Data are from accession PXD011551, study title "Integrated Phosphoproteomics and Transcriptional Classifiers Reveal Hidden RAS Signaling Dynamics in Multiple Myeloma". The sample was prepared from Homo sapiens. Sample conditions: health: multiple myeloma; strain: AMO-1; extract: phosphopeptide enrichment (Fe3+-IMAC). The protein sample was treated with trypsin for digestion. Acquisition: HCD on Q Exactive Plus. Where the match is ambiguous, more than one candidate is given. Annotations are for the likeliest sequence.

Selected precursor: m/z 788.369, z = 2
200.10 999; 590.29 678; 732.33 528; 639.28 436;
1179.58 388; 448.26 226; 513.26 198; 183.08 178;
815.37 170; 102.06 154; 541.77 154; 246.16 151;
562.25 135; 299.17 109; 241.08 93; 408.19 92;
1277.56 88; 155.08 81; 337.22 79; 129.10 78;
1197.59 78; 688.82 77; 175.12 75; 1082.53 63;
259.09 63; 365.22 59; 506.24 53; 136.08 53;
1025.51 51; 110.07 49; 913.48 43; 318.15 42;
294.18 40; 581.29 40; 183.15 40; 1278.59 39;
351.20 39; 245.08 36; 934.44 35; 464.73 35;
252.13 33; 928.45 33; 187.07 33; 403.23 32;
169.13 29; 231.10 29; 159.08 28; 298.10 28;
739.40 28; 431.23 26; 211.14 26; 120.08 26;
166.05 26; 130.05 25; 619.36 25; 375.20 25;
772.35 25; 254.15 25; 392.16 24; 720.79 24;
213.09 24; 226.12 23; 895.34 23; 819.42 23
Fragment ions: 175.12 y1 +R; 246.16 y2 +A; 375.20 y3 +E; 506.24 y4 +M; 732.33 y6 +PE; 562.25 y9^2 +PLT(ph); 1277.56 y11 +PG; 639.28 y11^2; 688.82 y12^2 +V; 200.10 b2 +AQ; 299.17 b3 +V; 815.37 y7-H3PO4; 895.34 y7-H2O; 408.19 y7-H3PO4^2; 928.45 y8-H3PO4; 464.73 y8-H3PO4^2; 1025.51 y9-H3PO4; 513.26 y9-H3PO4^2; 1082.53 y10-H3PO4; 541.77 y10-H3PO4^2; 1179.58 y11-H3PO4; 590.29 y11-H3PO4^2; 183.08 b2-NH3; 155.08 int PG; 183.15 int PL-CO; 211.14 int PL; 252.13 int PGP; 254.15 int VPG; 351.20 int VPGP; 365.22 int PGPL; 392.16 int PLT(ph); 102.06 E immonium
Peptide candidates: {"AQVPGPLT(ph)PEMEAR": 0.99}
Modified residues: phosphorylation on T8
Molecular formula: C64H107N18O24PS
Calculated monoisotopic mass: 1574.7164 Da
Matched intensity: 78%
Backbone bonds with an ion: 8 of 13
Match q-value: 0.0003
From protein: tRNA endonuclease ANKZF1 (ANKZF1, Q9H8Y5)
Protein positions: 600-613
Species: Homo sapiens
Residues the ladder does not order: A1-Q2, P4-G5, P6-T8, P9-E10